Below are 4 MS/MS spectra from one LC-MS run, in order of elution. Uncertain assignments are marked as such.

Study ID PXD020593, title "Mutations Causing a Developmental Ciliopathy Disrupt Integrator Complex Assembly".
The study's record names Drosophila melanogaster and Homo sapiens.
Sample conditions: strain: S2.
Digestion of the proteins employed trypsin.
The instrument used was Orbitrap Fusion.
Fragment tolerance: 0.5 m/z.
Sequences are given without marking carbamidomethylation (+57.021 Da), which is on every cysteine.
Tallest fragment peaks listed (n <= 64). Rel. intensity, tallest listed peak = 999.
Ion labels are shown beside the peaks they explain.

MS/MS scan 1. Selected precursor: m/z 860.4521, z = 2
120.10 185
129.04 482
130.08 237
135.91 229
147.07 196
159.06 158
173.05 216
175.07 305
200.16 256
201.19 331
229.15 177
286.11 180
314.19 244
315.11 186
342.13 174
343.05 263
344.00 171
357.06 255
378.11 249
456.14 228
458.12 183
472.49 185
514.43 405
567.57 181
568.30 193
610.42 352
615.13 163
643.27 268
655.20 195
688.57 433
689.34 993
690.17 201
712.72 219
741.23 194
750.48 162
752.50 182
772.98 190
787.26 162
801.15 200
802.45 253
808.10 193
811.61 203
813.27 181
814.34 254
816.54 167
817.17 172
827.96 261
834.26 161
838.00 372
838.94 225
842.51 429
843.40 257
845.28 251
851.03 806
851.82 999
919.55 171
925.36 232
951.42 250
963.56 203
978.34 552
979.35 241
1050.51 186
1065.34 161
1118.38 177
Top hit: unknown

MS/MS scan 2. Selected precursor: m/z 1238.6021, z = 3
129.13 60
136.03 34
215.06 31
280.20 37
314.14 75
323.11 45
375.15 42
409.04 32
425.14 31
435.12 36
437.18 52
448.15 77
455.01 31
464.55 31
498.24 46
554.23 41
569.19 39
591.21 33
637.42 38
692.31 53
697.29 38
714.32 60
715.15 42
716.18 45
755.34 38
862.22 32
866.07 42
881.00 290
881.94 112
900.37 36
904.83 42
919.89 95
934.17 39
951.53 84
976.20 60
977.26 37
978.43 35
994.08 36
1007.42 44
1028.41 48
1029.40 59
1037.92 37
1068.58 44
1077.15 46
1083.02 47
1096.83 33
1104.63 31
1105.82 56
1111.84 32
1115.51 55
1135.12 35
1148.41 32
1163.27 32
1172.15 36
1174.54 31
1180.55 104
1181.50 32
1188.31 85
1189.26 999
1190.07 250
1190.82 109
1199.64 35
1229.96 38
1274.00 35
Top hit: no peptide assigned

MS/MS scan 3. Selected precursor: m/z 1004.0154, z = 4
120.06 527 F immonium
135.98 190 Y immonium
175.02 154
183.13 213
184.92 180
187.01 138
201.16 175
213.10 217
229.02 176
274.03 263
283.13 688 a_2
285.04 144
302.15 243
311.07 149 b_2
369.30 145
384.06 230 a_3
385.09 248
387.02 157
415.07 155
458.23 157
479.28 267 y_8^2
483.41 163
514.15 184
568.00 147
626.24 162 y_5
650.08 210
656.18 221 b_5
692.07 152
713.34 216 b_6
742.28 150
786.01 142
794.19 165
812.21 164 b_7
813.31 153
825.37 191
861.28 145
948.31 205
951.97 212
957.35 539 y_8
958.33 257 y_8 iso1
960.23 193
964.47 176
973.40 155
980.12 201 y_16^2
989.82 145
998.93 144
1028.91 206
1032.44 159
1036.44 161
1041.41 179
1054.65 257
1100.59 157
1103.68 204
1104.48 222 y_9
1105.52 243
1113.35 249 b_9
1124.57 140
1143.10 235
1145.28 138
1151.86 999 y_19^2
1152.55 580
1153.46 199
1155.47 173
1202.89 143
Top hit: FYTEDGVWDLVGNNTPVFFIRDPILFPSFIHTQK
How sure: high
Formula: C192H274N44O51 | Precursor mass error: +3.1 ppm | Species: Drosophila melanogaster

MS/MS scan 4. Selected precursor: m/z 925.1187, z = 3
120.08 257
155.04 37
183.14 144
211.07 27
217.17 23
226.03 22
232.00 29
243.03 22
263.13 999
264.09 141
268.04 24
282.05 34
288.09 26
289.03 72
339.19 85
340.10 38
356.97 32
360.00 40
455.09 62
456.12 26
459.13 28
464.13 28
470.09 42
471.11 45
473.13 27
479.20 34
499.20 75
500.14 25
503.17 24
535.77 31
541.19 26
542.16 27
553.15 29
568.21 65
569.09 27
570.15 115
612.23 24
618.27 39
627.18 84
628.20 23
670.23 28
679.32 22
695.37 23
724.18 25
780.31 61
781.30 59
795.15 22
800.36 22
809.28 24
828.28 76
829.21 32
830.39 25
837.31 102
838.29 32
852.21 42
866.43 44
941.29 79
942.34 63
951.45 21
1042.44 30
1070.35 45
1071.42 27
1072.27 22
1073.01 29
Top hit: no reliable match